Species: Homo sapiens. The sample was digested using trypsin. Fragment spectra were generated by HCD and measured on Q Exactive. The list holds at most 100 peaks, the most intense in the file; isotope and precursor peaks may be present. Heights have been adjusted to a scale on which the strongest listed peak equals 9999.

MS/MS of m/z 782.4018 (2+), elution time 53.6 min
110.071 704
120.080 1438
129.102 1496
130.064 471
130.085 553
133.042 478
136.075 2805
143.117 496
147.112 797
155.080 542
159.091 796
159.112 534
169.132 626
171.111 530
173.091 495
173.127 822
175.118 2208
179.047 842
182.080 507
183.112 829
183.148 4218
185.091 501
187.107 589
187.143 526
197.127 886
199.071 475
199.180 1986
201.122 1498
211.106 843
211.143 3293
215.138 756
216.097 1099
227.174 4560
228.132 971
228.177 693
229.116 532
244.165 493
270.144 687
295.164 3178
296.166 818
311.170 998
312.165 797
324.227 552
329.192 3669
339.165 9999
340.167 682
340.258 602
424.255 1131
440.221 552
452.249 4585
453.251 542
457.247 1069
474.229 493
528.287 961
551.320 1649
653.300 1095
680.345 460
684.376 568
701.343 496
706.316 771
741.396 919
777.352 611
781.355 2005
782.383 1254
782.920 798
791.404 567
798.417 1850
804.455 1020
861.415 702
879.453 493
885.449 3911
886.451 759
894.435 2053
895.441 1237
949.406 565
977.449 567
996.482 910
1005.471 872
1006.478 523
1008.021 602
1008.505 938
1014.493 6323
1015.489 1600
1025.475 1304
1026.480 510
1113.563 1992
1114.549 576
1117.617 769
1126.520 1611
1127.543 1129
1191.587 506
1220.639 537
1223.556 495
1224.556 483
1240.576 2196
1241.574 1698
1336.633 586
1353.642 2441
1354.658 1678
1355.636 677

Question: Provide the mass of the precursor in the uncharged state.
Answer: 1562.789 Da; that is (m/z − 1.00728) times 2.

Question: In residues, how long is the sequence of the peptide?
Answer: Number of residues: 13.

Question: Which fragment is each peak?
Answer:
mz,ion
136.075,imm(Y)
175.118,y1+
183.148,a2+
211.143,b2+
324.227,b3+
653.300,y5+
894.435,y7+
895.441,y7+ isotope
1025.475,y8+
1026.480,y8+ isotope
1126.520,y9+
1223.556,y10-NH3+
1224.556,y10-NH3+ isotope
1240.576,y10+
1241.574,y10+ isotope
1336.633,y11-NH3+
1353.642,y11+

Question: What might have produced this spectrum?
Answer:
1. PLLNTMIQSNYNR (0.99)

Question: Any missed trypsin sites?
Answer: No missed sites.

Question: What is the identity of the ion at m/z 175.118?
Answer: m/z 175.118, ion y1+, the last residue (R), charge 1+.

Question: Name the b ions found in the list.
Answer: b2 and b3.